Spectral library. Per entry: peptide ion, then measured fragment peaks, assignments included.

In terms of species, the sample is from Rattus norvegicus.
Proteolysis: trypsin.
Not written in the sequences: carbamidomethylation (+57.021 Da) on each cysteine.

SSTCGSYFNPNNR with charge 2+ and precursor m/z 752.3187
110.072: 29
114.067: 29
119.082: 40
126.055: 15
129.102: 41
133.043: 28 imm. C(cam)
136.076: 63 imm. Y
138.055: 42
156.077: 48
171.076: 16
175.119: 51 y1
212.103: 28 int. NP
441.620: 43
483.231: 39 y4-NH3
500.258: 100 y4
507.164: 30
614.302: 46 y5
761.368: 73 y6
924.429: 59 y7
1068.486: 47 y9
Confidence in the match: 0.99

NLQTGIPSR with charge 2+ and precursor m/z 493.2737
101.071: 37 imm. Q
102.055: 9
110.071: 9
112.087: 6 imm. R-NH3
113.071: 4
116.071: 6
120.081: 9
129.066: 5
129.102: 12
130.086: 11
131.081: 10
131.118: 5
136.075: 6
138.091: 5
141.102: 17
143.118: 7
147.113: 7
155.117: 21
158.092: 13 y1-NH3
171.149: 8
175.118: 33 y1
183.112: 30
184.108: 6
185.092: 8 int. PS
185.128: 5
196.144: 5
197.128: 14
200.139: 100 a2
201.123: 10
202.118: 5 int. QT-CO
204.134: 14
212.102: 5 int. QT-H2O
213.087: 4
214.154: 6
225.123: 4
228.134: 19 b2
230.113: 8 int. QT
230.149: 24
240.097: 5
245.123: 6 y2-NH3
258.107: 5
258.144: 8
275.170: 16
287.134: 4 int. QTG
299.171: 5
329.193: 14
337.186: 5
342.176: 40 y3-NH3
355.197: 6 int. GIPS
356.191: 7 b3
359.203: 58 y3
370.705: 9 y7-H2O(2+)
382.207: 4
388.254: 5
472.286: 5 y4
529.308: 30 y5
580.308: 5
613.308: 6
630.355: 52 y6
726.394: 6
740.402: 8 y7-H2O
741.388: 16 y7-NH3
758.413: 37 y7
881.481: 13
Confidence in the match: 0.99

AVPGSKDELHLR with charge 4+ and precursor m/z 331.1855
100.989: 6
101.071: 6
102.055: 5 imm. E
110.071: 37 imm. H
112.087: 3 imm. R-NH3
116.070: 3
117.066: 4 int. GS-CO
120.081: 9
127.086: 11 int. PG-CO
129.102: 77
130.086: 8
143.118: 100 a2
145.060: 4 int. GS
147.112: 10
149.023: 5
155.081: 9 int. PG
158.092: 4 y1-NH3
163.111: 3
171.112: 13 b2
173.128: 4
174.992: 20
175.118: 42 y1
176.989: 35
187.144: 35
198.123: 4 int. SK-H2O
199.107: 3
201.123: 5
213.134: 21 y3(2+)
215.138: 7
216.133: 7 int. SK
223.155: 4 int. LH-CO
226.118: 4
230.149: 3
242.112: 3 int. PGS
245.076: 3 int. DE
248.160: 12
251.149: 10 int. LH
252.996: 4
255.144: 3
269.676: 5 y4(2+)
271.176: 4 y2-NH3
288.202: 27 y2
314.083: 4
325.192: 3
350.186: 3
370.171: 3
384.543: 3 y10(3+)
384.877: 4 y10(3+) M+1
388.181: 5 int. GSKD
408.234: 6 y3-NH3
425.260: 31 y3
447.245: 3 y7-NH3(2+)
448.275: 10
455.757: 5 y7(2+)
467.223: 4
495.218: 3 int. DELH
499.272: 3 y8(2+)
518.779: 4 y9-H2O(2+)
527.783: 7 y9(2+)
538.344: 14 y4
649.377: 4 y5-H2O
667.386: 14 y5
765.389: 3 y6-NH3
782.413: 32 y6
Confidence in the match: 0.99

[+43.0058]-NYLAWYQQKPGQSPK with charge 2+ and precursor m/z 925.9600
101.071: 10 imm. Q
102.055: 4
110.072: 14
114.066: 18
115.050: 24
120.081: 12
129.102: 27 y1-H2O
130.086: 6 y1-NH3
136.076: 51 imm. Y
138.055: 6
143.118: 5
147.113: 13 y1
157.097: 5
158.056: 70 b1
159.091: 16 imm. W
175.118: 8
201.123: 8
212.103: 7
226.118: 5
226.155: 5 y2-H2O
229.118: 6
239.150: 7
240.134: 9
244.165: 22 y2
249.159: 6 int. YL-CO
250.118: 8
257.123: 6 int. QQ
257.160: 5 int. QK
258.123: 9 int. AW
271.059: 19
276.097: 9
277.154: 5 int. YL
278.113: 8
283.140: 8 int. PGQ
292.128: 8 int. YQ
293.124: 19 a2
301.118: 8
319.128: 12
321.119: 100 b2
322.154: 6
331.196: 10 y3
348.191: 5 int. YLA
352.161: 5
370.172: 14 int. PGQS
389.181: 9
391.197: 7
406.209: 5 a3
417.176: 5 b3-NH3
420.187: 6 int. YQQ
434.203: 56 b3
498.265: 5 y5-H2O
505.240: 26 b4
595.319: 7 y6-H2O
613.329: 72 y6
741.425: 12 y7
852.455: 5 y8-NH3
869.482: 5 y8
884.376: 5
910.357: 6
980.516: 8 y9-NH3
997.537: 6 y9
1160.603: 11 y10
1346.685: 9 y11
1417.719: 6 y12
Confidence in the match: 0.90